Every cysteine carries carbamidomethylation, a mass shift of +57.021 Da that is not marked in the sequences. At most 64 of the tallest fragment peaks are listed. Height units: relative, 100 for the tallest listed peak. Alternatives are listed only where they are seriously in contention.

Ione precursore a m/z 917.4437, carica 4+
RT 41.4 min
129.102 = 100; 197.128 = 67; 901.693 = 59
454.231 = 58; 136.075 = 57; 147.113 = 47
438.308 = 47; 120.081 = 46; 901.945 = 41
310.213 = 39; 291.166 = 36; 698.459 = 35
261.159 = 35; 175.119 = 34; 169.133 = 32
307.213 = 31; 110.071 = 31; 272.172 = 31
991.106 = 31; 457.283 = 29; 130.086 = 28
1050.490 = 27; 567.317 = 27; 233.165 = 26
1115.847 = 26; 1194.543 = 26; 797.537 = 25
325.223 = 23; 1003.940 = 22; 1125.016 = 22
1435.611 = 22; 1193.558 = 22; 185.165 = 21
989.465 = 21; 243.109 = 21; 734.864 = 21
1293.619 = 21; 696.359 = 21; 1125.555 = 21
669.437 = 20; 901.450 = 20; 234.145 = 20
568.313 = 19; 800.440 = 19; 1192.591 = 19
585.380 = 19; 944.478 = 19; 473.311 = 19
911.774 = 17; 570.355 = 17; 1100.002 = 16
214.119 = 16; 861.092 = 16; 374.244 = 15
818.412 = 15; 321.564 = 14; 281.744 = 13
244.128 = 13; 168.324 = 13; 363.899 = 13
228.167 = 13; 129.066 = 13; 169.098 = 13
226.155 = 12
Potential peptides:
* KPVIFLVNQLDSDKCDFDNVM[+15.9949]NSM[+15.9949]KEIYGSK: probable, 90%
Theoretical neutral mass: 3665.7416 Da; Mass error: +1.1 ppm; Share of listed intensity explained: 52%; Backbone bonds with an ion: 12 of 30; Measured neutral mass: 3665.746 Da; Stretches of unproven order: K1-P2, N8-K25
Annotation:
129.102 = 100 (y1-H2O+); 197.128 = 67 (?); 901.693 = 59 (precursor-CH4SO++++ isotope)
454.231 = 58 (y4+); 136.075 = 57 (imm(Y)); 147.113 = 47 (y1+)
438.308 = 47 (b4+); 120.081 = 46 (imm(F)); 901.945 = 41 (precursor-CH4SO++++ 2nd isotope)
310.213 = 39 (internal PVI); 291.166 = 36 (y3+); 698.459 = 35 (b6+)
261.159 = 35 (?); 175.119 = 34 (?); 169.133 = 32 (?)
307.213 = 31 (b3-H2O+); 110.071 = 31 (?); 272.172 = 31 (?)
991.106 = 31 (?); 457.283 = 29 (internal PVIF); 130.086 = 28 (y1-NH3+)
1050.490 = 27 (?); 567.317 = 27 (y5+); 233.165 = 26 (?)
1115.847 = 26 (?); 1194.543 = 26 (?); 797.537 = 25 (b7+)
325.223 = 23 (b3+); 1003.940 = 22 (?); 1125.016 = 22 (?)
1435.611 = 22 (y24++); 1193.558 = 22 (?); 185.165 = 21 (?)
989.465 = 21 (?); 243.109 = 21 (?); 734.864 = 21 (?)
1293.619 = 21 (?); 696.359 = 21 (y6+); 1125.555 = 21 (?)
669.437 = 20 (internal PVIFLV); 901.450 = 20 (precursor-CH4SO++++); 234.145 = 20 (y2+)
568.313 = 19 (?); 800.440 = 19 (?); 1192.591 = 19 (?)
585.380 = 19 (b5+); 944.478 = 19 (?); 473.311 = 19 (internal VIFL)
911.774 = 17 (?); 570.355 = 17 (?); 1100.002 = 16 (?)
214.119 = 16 (?); 861.092 = 16 (?); 374.244 = 15 (internal IFL)
818.412 = 15 (?); 321.564 = 14 (?); 281.744 = 13 (?)
244.128 = 13 (?); 168.324 = 13 (?); 363.899 = 13 (?)
228.167 = 13 (?); 129.066 = 13 (?); 169.098 = 13 (?)
226.155 = 12 (b2+)

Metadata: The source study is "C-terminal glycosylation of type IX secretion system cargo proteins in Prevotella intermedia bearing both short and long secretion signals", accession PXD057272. Taxon: Prevotella intermedia ATCC 25611 = DSM 20706. Protein cleavage by trypsin. The mass spectrometer was Orbitrap Fusion Lumos.